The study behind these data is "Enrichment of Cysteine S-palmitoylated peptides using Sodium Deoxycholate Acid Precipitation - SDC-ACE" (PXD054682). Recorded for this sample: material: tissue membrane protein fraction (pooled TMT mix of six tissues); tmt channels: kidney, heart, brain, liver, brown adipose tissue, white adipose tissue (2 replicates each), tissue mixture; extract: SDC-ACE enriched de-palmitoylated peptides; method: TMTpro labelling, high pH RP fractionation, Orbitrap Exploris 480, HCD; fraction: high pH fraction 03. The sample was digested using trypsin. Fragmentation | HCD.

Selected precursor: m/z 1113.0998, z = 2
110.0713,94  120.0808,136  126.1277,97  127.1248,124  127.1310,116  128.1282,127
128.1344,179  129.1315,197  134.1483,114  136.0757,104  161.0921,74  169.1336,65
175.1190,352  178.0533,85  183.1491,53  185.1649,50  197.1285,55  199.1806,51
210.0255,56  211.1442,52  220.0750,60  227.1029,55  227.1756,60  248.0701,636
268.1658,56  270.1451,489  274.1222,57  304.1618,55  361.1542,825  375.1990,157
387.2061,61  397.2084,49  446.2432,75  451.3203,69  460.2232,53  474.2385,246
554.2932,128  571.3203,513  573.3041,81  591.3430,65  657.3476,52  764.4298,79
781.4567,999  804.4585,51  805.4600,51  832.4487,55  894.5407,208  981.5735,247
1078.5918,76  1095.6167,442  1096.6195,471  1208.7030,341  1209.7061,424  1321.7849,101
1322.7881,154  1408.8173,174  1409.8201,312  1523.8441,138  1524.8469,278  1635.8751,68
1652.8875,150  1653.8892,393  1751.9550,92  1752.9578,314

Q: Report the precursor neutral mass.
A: From (m/z − 1.00728) × 2 we get 2224.185 Da.

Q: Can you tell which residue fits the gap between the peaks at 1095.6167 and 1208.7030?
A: The match is leucine or isoleucine (L/I): gap 113.0863, residue mass 113.0841.

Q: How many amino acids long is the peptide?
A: 20 residues long.

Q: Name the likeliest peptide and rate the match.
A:
1) SC[Carbamidomethyl]LIVEDSLLNSLPLPVAER [firm]

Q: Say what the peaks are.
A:
int(PV-CO): 169.13
y1: 175.12
int(LP-CO): 183.15
int(PV): 197.13
int(LI-CO): 199.18
int(LP): 211.14
a2: 220.08
int(LI): 227.18
b2: 248.07
int(PVA): 268.17
int(C[Carbamidomethyl]L): 274.12
y2: 304.16
b3: 361.15
y3: 375.20
int(C[Carbamidomethyl]LI): 387.21
int(PVAE): 397.21
a4: 446.24
b4: 474.24
y5-NH3: 554.29
y5: 571.32
b5: 573.30
y7-NH3: 764.43
y7: 781.46
y8: 894.54
y9: 981.57
y10-NH3: 1078.59
y10: 1095.62
y10+i: 1096.62
y11: 1208.70
y11+i: 1209.71
y12: 1321.78
y12+i: 1322.79
y13: 1408.82
y14: 1523.84
y15: 1652.89

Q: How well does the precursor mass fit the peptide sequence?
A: Computed m/z 1113.0959, giving +3.5 ppm error.

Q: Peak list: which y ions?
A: y1, y2, y3, y5, y7, y8, y9, y10, y11, y12, y13, y14 and y15.

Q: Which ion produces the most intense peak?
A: m/z: 781.4567 | Ion: y7 | Description: the last 7 residues (PLPVAER), charge 1+